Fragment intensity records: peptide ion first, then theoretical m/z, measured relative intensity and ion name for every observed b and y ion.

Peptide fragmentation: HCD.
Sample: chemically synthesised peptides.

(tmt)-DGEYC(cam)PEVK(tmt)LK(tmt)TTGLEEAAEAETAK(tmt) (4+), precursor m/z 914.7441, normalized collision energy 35
m/z 224.160: 20 = y2^2
m/z 274.684: 30 = y3^2
m/z 345.197: 350 = b1
m/z 376.276: 849 = y1
m/z 402.219: 60 = b2
m/z 447.313: 759 = y2
m/z 531.261: 300 = b3
m/z 548.361: 999 = y3
m/z 669.711: 140 = b11^3
m/z 677.403: 669 = y4
m/z 694.325: 180 = b4
m/z 703.394: 100 = b12^3
m/z 737.076: 140 = b13^3
m/z 748.440: 749 = y5
m/z 756.083: 220 = b14^3
m/z 768.892: 220 = b9^2
m/z 793.778: 220 = b15^3
m/z 825.434: 70 = b10^2
m/z 836.792: 539 = b16^3
m/z 854.355: 240 = b5
m/z 877.483: 410 = y6
m/z 879.806: 879 = b17^3
m/z 903.486: 889 = b18^3
m/z 927.165: 549 = b19^3
m/z 934.874: 50 = y20^3
m/z 948.520: 300 = y7
m/z 970.179: 619 = b20^3
m/z 993.858: 250 = b21^3
m/z 1004.063: 90 = b11^2
m/z 1019.557: 180 = y8
m/z 1036.872: 170 = b22^3
m/z 1054.587: 40 = b12^2
m/z 1060.596: 40 = y16^2
m/z 1070.555: 40 = b23^3
m/z 1080.451: 130 = b7
m/z 1104.593: 50 = y24^3
m/z 1133.621: 40 = b14^2
m/z 1148.600: 90 = y9
m/z 1179.519: 50 = b8
m/z 1190.163: 30 = b15^2
m/z 1239.225: 30 = y17^2
m/z 1254.685: 60 = b16^2
m/z 1277.642: 100 = y10
m/z 1319.206: 80 = b17^2
m/z 1354.725: 100 = b18^2
m/z 1390.243: 50 = b19^2
m/z 1390.726: 50 = y11
m/z 1447.748: 30 = y12
m/z 1454.765: 30 = b20^2
m/z 1649.861: 30 = b10

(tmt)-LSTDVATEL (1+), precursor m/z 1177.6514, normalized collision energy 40
m/z 343.254: 260 = b1
m/z 430.286: 140 = b2
m/z 531.334: 60 = b3
m/z 646.361: 999 = b4
m/z 745.429: 110 = b5
m/z 816.466: 60 = b6
m/z 917.514: 20 = b7

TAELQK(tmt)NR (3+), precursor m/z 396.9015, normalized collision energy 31
m/z 173.092: 220 = b2
m/z 175.119: 190 = y1
m/z 289.162: 30 = y2
m/z 302.135: 30 = b3
m/z 323.714: 60 = y3^2
m/z 387.743: 170 = y4^2
m/z 444.285: 460 = y5^2
m/z 508.806: 999 = y6^2
m/z 544.325: 509 = y7^2

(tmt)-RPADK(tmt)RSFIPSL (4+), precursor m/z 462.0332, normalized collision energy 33
m/z 132.102: 363 = y1
m/z 193.639: 182 = b1^2
m/z 316.187: 363 = y3
m/z 335.198: 182 = b4^2
m/z 472.954: 454 = b8^3
m/z 510.649: 999 = b9^3
m/z 543.000: 91 = b10^3
m/z 572.010: 818 = b11^3
m/z 588.869: 91 = y8^2
m/z 669.388: 182 = b4
m/z 730.427: 91 = y11^2

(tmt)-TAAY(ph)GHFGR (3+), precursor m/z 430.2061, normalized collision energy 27
m/z 175.119: 170 = y1
m/z 232.140: 320 = y2
m/z 258.638: 480 = y4^2
m/z 287.148: 240 = y5^2
m/z 331.218: 70 = b1
m/z 379.209: 999 = y3
m/z 402.255: 260 = b2
m/z 408.663: 130 = y6^2
m/z 444.182: 110 = y7^2
m/z 455.705: 450 = b6^2
m/z 473.292: 430 = b3
m/z 479.700: 180 = y8^2
m/z 516.268: 130 = y4
m/z 529.239: 60 = b7^2
m/z 557.750: 80 = b8^2
m/z 573.289: 230 = y5
m/z 716.322: 150 = b4
m/z 773.343: 240 = b5
m/z 816.319: 120 = y6
m/z 887.356: 50 = y7
m/z 958.393: 50 = y8

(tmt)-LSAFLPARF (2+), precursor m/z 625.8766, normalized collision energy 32
m/z 166.086: 40 = y1
m/z 322.187: 30 = y2
m/z 343.254: 430 = b1
m/z 393.224: 20 = y3
m/z 430.286: 190 = b2
m/z 490.277: 210 = y4
m/z 501.323: 260 = b3
m/z 543.337: 569 = b8^2
m/z 603.361: 140 = y5
m/z 648.392: 769 = b4
m/z 750.430: 160 = y6
m/z 761.476: 999 = b5
m/z 821.467: 140 = y7
m/z 858.529: 30 = b6
m/z 908.499: 629 = y8
m/z 929.566: 150 = b7

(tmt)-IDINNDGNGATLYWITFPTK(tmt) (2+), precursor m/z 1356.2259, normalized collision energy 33
m/z 343.254: 120 = b1
m/z 376.276: 130 = y1
m/z 458.281: 270 = b2
m/z 571.365: 60 = b3
m/z 574.376: 999 = y3
m/z 685.408: 90 = b4
m/z 721.445: 310 = y4
m/z 799.451: 50 = b5
m/z 822.492: 410 = y5
m/z 914.478: 340 = b6
m/z 935.576: 170 = y6
m/z 971.500: 50 = b7
m/z 1085.542: 90 = b8
m/z 1121.656: 160 = y7
m/z 1142.564: 50 = b9
m/z 1213.601: 80 = b10
m/z 1284.719: 110 = y8
m/z 1314.649: 80 = b11
m/z 1427.733: 70 = b12
m/z 1590.796: 120 = b13

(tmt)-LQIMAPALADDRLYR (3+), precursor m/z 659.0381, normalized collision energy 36
m/z 175.119: 500 = y1
m/z 304.187: 669 = y4^2
m/z 338.182: 70 = y2
m/z 343.254: 320 = b1
m/z 361.701: 999 = y5^2
m/z 419.214: 40 = y6^2
m/z 451.266: 140 = y3
m/z 454.733: 30 = y7^2
m/z 471.313: 509 = b2
m/z 511.275: 30 = y8^2
m/z 584.397: 509 = b3
m/z 595.320: 140 = y10^2
m/z 607.367: 100 = y4
m/z 630.838: 50 = y11^2
m/z 696.359: 50 = y12^2
m/z 715.437: 330 = b4
m/z 722.394: 50 = y5
m/z 752.901: 40 = y13^2
m/z 762.924: 30 = b12^2
m/z 786.474: 280 = b5
m/z 816.930: 50 = y14^2
m/z 837.421: 10 = y6
m/z 900.998: 30 = b14^2
m/z 908.458: 20 = y7
m/z 954.564: 60 = b7
m/z 1189.632: 20 = y10
m/z 1253.713: 20 = b10

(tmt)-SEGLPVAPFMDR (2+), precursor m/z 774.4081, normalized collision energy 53
m/z 175.119: 879 = y1
m/z 290.146: 70 = y2
m/z 317.202: 400 = b1
m/z 421.186: 50 = y3
m/z 446.245: 579 = b2
m/z 503.266: 999 = b3
m/z 568.255: 20 = y4
m/z 616.350: 699 = b4
m/z 665.308: 60 = y5
m/z 713.403: 70 = b5
m/z 736.345: 30 = y6
m/z 812.472: 70 = b6
m/z 883.509: 20 = b7
m/z 932.466: 20 = y8

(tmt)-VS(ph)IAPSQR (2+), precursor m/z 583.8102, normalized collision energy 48
m/z 175.119: 999 = y1
m/z 244.135: 20 = y4^2
m/z 303.178: 130 = y2
m/z 329.239: 450 = b1
m/z 390.210: 50 = y3
m/z 487.262: 390 = y4
m/z 496.237: 60 = b2
m/z 558.299: 200 = y5
m/z 609.321: 30 = b3
m/z 671.383: 120 = y6
m/z 680.358: 20 = b4

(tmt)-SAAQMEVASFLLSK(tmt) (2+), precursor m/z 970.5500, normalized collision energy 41
m/z 317.202: 569 = b1
m/z 376.276: 509 = y1
m/z 388.239: 709 = b2
m/z 459.276: 729 = b3
m/z 463.308: 659 = y2
m/z 576.392: 370 = y3
m/z 587.335: 999 = b4
m/z 689.476: 200 = y4
m/z 718.376: 420 = b5
m/z 836.544: 110 = y5
m/z 847.418: 909 = b6
m/z 923.576: 150 = y6
m/z 946.487: 340 = b7
m/z 994.613: 150 = y7
m/z 1017.524: 220 = b8
m/z 1093.682: 60 = y8
m/z 1104.556: 150 = b9
m/z 1222.724: 40 = y9
m/z 1251.624: 40 = b10
m/z 1353.765: 30 = y10
m/z 1364.708: 50 = b11
m/z 1477.792: 10 = b12

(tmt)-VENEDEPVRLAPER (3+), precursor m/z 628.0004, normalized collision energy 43
m/z 175.119: 999 = y1
m/z 304.162: 30 = y2
m/z 329.239: 300 = b1
m/z 371.222: 30 = y6^2
m/z 401.214: 200 = y3
m/z 420.756: 10 = y7^2
m/z 458.281: 220 = b2
m/z 469.283: 410 = y8^2
m/z 472.251: 200 = y4
m/z 533.804: 270 = y9^2
m/z 572.324: 150 = b3
m/z 585.336: 170 = y5
m/z 591.317: 30 = y10^2
m/z 649.333: 60 = b9^2
m/z 701.367: 90 = b4
m/z 705.875: 20 = b10^2
m/z 712.860: 20 = y12^2
m/z 741.393: 20 = b11^2
m/z 777.381: 30 = y13^2
m/z 816.394: 270 = b5
m/z 854.441: 20 = b13^2
m/z 945.436: 90 = b6